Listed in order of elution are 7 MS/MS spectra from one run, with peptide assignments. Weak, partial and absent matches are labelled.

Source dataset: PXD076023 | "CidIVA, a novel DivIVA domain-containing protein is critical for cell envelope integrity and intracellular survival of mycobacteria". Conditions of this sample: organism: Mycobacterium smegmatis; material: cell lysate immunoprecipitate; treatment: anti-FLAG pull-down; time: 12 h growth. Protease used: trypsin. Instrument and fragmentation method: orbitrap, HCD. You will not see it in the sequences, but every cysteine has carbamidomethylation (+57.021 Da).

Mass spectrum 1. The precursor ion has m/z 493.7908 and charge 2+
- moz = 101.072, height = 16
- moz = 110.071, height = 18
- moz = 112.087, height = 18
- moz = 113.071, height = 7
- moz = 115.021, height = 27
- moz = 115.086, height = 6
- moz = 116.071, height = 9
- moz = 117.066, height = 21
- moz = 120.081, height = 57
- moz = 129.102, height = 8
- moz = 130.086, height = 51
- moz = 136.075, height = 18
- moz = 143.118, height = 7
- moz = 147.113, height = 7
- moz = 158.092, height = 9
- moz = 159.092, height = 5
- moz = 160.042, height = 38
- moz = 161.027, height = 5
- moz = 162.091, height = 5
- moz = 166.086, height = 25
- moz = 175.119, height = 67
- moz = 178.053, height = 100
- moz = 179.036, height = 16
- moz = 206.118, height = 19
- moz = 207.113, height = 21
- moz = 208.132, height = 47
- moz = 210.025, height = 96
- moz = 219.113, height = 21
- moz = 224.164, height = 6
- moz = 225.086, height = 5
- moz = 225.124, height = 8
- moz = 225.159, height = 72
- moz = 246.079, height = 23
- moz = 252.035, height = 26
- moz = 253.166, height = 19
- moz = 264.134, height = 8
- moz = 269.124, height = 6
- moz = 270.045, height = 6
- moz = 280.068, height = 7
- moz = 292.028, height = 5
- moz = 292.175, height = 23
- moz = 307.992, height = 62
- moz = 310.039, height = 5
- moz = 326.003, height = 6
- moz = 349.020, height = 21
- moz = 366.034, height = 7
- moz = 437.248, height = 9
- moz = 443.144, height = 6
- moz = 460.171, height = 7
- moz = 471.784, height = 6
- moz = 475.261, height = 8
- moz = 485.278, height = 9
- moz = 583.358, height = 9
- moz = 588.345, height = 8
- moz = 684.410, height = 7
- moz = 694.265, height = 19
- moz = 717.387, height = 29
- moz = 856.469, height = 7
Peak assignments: 175.119 -> y1+ | 717.387 -> y6+ | 253.166 -> b2-NH3+ | 112.087 -> imm(R-NH3) | 101.072 -> imm(Q) | 158.092 -> y1-NH3+ | 485.278 -> prec-NH3++ | 583.358 -> b5+ | 437.248 -> y7++ | 588.345 -> y5+ | 475.261 -> y4+ | 856.469 -> y7-NH3+
Assignment: LRELATQR
Probability correct: 98%

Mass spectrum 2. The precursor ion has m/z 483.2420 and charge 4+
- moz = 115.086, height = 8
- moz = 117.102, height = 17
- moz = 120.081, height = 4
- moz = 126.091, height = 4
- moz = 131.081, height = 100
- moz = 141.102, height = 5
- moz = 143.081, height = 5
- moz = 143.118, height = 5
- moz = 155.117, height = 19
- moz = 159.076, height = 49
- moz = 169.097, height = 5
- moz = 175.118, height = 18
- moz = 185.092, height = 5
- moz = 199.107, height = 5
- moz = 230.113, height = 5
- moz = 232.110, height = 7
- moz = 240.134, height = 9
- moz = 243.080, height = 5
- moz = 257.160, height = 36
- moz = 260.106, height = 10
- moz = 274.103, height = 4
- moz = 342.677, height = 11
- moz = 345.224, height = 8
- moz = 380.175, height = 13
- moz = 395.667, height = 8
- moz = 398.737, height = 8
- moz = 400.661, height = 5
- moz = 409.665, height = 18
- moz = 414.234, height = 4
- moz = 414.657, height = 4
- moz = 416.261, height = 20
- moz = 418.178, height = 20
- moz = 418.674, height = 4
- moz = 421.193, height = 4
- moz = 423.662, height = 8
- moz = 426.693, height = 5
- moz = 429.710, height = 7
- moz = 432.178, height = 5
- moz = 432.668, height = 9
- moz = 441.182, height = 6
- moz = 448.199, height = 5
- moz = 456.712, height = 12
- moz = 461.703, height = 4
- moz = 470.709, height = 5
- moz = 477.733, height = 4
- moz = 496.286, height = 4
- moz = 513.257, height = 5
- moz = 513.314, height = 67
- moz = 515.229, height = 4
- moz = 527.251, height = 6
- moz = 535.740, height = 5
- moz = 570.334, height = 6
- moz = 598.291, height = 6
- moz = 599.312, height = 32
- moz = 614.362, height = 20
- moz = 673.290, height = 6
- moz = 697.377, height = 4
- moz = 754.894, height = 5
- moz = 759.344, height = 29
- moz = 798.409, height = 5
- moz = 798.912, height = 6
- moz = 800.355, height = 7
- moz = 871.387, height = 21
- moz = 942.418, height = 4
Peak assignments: none
Assignment: unidentified

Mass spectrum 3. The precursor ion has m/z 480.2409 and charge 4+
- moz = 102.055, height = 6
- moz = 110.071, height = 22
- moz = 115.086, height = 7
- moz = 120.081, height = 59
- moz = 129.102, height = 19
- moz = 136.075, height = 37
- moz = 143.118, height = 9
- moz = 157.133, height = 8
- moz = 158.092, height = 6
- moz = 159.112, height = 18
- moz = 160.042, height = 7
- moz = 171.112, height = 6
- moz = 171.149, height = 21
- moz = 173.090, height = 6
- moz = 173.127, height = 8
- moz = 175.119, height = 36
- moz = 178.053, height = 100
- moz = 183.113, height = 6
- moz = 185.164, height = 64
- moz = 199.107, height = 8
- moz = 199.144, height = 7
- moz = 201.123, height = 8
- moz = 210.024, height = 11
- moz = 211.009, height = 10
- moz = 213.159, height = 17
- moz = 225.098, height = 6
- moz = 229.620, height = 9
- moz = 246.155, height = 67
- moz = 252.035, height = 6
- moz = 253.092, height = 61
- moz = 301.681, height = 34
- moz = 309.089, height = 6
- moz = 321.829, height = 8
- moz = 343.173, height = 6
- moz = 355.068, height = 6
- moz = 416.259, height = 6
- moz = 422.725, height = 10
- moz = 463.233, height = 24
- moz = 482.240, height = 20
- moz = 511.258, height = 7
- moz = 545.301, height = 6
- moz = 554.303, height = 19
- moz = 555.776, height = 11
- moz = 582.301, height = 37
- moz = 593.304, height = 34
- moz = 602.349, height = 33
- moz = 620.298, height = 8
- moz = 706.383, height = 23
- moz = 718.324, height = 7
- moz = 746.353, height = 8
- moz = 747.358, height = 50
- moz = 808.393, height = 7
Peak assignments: 246.155 -> y2+ | 120.081 -> imm(F) | 582.301 -> b6+ | 175.119 -> y1+ | 110.071 -> imm(H) | 482.240 -> y8++ | 554.303 -> a6+ | 555.776 -> y9++ | 229.620 -> y4++ | 321.829 -> y8+++ | 620.298 -> y10++ | 511.258 -> b5+ | 718.324 -> PDRHPD internal | 808.393 -> b8+ | 343.173 -> b3+ | 102.055 -> imm(E) | 158.092 -> y1-NH3+
Assignment: GERPAAPEFPDRHPDAR
Probability correct: 90%

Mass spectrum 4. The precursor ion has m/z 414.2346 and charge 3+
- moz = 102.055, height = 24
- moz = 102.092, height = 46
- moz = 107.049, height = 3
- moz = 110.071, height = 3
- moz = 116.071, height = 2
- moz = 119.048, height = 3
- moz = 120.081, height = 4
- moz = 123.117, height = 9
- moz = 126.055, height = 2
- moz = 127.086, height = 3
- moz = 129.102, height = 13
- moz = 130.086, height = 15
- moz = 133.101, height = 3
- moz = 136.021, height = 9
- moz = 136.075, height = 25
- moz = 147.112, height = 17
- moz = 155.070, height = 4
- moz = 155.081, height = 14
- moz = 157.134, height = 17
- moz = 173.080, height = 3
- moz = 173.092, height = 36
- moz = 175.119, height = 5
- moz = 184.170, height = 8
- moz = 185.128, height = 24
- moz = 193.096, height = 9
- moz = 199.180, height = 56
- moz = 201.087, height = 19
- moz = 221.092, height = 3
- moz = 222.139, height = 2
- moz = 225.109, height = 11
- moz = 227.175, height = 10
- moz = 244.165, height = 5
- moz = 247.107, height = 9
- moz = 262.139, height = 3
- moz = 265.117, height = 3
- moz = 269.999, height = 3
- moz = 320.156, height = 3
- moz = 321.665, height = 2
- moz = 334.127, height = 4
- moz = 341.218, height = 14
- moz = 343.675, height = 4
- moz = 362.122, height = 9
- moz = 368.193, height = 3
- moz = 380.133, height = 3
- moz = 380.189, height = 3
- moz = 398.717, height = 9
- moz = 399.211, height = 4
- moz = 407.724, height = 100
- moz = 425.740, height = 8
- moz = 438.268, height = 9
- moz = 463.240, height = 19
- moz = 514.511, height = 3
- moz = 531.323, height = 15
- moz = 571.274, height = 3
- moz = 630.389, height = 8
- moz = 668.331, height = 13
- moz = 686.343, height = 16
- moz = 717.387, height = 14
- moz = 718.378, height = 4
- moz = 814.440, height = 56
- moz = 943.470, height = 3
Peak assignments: 407.724 -> y7++ | 814.440 -> y7+ | 199.180 -> a2+ | 173.092 -> AE-CO internal | 185.128 -> LA internal | 102.055 -> imm(E) | 201.087 -> AE internal | 463.240 -> y8-H2O++ | 147.112 -> y1+ | 157.134 -> LA-CO internal | 531.323 -> y4+ | 130.086 -> y1-NH3+ | 717.387 -> y6+ | 155.081 -> PG internal | 129.102 -> y1-H2O+ | 668.331 -> PGERLD internal | 227.175 -> b2+ | 398.717 -> y7-H2O++ | 399.211 -> y7-NH3++ | 127.086 -> PG-CO internal | 262.139 -> y2+
Assignment: LLAEPGERLDK
Probability correct: 98%

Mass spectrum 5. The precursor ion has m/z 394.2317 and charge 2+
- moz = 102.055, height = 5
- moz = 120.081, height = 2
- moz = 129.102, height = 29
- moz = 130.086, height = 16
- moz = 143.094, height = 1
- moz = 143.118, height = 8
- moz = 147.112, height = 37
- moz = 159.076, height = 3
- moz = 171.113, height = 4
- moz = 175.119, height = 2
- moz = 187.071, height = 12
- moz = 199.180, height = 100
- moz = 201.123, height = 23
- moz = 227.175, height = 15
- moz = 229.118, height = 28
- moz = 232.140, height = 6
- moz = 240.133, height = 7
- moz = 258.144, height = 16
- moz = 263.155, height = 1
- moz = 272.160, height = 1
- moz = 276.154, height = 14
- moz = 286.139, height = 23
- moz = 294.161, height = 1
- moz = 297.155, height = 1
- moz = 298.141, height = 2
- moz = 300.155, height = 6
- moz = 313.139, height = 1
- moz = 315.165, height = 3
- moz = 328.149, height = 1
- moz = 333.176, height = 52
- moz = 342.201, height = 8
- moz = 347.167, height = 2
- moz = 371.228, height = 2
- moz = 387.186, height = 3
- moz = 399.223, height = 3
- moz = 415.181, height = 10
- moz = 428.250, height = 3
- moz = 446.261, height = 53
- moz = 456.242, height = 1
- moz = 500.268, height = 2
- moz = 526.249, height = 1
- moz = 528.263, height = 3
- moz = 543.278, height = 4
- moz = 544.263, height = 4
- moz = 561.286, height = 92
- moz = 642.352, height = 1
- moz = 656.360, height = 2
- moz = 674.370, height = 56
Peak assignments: 199.180 -> a2+ | 561.286 -> y5+ | 674.370 -> y6+ | 446.261 -> y4+ | 333.176 -> y3+ | 147.112 -> y1+ | 129.102 -> y1-H2O+ | 229.118 -> LD internal | 286.139 -> DLG internal | 201.123 -> LD-CO internal | 258.144 -> y2-H2O+ | 130.086 -> y1-NH3+ | 227.175 -> b2+ | 276.154 -> y2+ | 187.071 -> GE internal | 415.181 -> DLGE internal | 342.201 -> b3+ | 143.118 -> LG-CO internal | 300.155 -> LGE internal | 102.055 -> imm(E) | 543.278 -> y5-H2O+ | 544.263 -> y5-NH3+ | 171.113 -> LG internal | 428.250 -> y4-H2O+ | 159.076 -> GE-CO internal | 315.165 -> y3-H2O+ | 399.223 -> LDLG internal | 656.360 -> y6-H2O+
Assignment: LLDLGEK
Probability correct: 95%

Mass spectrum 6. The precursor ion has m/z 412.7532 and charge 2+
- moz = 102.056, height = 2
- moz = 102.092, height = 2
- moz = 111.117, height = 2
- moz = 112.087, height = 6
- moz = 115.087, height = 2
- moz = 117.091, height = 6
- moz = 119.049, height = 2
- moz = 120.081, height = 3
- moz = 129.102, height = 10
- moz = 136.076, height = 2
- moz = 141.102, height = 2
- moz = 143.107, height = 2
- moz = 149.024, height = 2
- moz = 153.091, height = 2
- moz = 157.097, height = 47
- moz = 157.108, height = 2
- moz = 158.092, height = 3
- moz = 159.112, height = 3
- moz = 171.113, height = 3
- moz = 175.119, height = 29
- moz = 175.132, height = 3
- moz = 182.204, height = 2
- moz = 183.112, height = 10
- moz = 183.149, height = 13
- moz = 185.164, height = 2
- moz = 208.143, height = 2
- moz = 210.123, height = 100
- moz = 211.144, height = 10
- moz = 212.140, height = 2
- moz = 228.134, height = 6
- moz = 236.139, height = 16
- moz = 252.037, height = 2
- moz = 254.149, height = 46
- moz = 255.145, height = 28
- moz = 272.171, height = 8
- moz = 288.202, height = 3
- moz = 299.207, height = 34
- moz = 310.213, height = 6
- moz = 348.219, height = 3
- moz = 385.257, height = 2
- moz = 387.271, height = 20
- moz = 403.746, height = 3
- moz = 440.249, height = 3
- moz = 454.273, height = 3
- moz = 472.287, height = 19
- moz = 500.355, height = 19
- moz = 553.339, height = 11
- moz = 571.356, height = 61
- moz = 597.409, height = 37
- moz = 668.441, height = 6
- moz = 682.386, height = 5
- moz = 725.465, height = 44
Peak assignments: none
Assignment: not identified
Part of the spectrum fits: VGAPLVLR (2+, m/z 412.77): 157.097 -> b2+ | 175.119 -> y1+ | 228.134 -> b3+ | 288.202 -> y2+ | 387.271 -> y3+ | 500.355 -> y4+ | 597.409 -> y5+ | 668.441 -> y6+ | 725.465 -> y7+

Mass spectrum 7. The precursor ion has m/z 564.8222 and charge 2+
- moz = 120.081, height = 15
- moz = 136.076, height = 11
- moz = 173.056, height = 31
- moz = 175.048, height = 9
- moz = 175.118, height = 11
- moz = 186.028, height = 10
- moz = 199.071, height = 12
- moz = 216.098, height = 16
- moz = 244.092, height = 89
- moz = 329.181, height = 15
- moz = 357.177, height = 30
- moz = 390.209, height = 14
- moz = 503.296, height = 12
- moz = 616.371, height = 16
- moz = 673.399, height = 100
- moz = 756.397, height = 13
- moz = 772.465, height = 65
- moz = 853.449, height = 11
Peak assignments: 673.399 -> y6+ | 244.092 -> b2+ | 772.465 -> y7+ | 357.177 -> b3+ | 216.098 -> a2+ | 329.181 -> a3+ | 175.118 -> y1+
Assignment: NELVVIQSAR
Probability correct: 85%